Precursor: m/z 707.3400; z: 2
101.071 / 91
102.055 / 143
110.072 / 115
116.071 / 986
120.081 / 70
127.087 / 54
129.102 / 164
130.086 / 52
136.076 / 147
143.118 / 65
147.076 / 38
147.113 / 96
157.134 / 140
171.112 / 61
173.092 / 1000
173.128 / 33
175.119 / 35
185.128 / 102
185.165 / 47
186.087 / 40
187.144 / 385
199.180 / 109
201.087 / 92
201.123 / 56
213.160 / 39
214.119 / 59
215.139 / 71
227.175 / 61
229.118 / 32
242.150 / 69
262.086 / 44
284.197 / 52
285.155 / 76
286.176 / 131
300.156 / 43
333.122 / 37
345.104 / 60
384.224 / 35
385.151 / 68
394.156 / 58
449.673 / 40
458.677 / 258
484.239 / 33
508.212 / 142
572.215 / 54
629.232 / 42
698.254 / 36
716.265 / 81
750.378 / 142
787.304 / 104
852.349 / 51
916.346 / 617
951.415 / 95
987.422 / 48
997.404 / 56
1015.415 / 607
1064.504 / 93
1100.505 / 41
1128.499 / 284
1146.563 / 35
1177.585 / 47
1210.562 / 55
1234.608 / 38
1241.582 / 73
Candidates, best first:
* HSM[Oxidation]EAGSAEVILGP (0.99)
Formula: C59H96N16O22S
Calculated mass: 1412.6606 Da
Explained intensity: 73%
From protein: Zinc protease, putative (COPRO5265_0537, B5Y7Z9)
Order taken from the database: H1-A5
Annotated peaks: 116.071: y1, 173.092: y2, 286.176: y3, 572.215: b5, 629.232: b6, 716.265: b7, 787.304: b8, 394.156: b8²⁺, 916.346: b9, 458.677: b9²⁺, 1015.415: b10, 508.212: b10²⁺, 1128.499: b11, 1241.582: b12, 698.254: b7-H2O, 385.151: b8-H2O²⁺, 852.349: b9-CH4SO, 449.673: b9-H2O²⁺, 951.415: b10-CH4SO, 997.404: b10-H2O, 1064.504: b11-CH4SO, 1177.585: b12-CH4SO, 1234.608: b13-CH4SO, 987.422: a10, 1100.505: a11, 143.118: internal-LG-CO, 171.112: internal-LG, 185.165: internal-VI-CO, 199.180: internal-IL-CO, 201.087: internal-EA, 201.123: internal-EV-CO, 213.160: internal-VI, 227.175: internal-IL, 229.118: internal-EV, 284.197: internal-ILG, 300.156: internal-AEV, 102.055: imm(E), 110.072: imm(H)

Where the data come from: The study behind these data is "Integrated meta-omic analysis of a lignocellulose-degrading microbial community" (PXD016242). Conditions of this sample: organism: SEM1b microbial consortium (Ruminiclostridium thermocellum, Coprothermobacter proteolyticus, Methanothermobacter thermautotrophicus and others); material: cells from culture; medium: spruce cellulose medium; time: 38 h. Protease: trypsin. Instrument and fragmentation method: Q Exactive, HCD.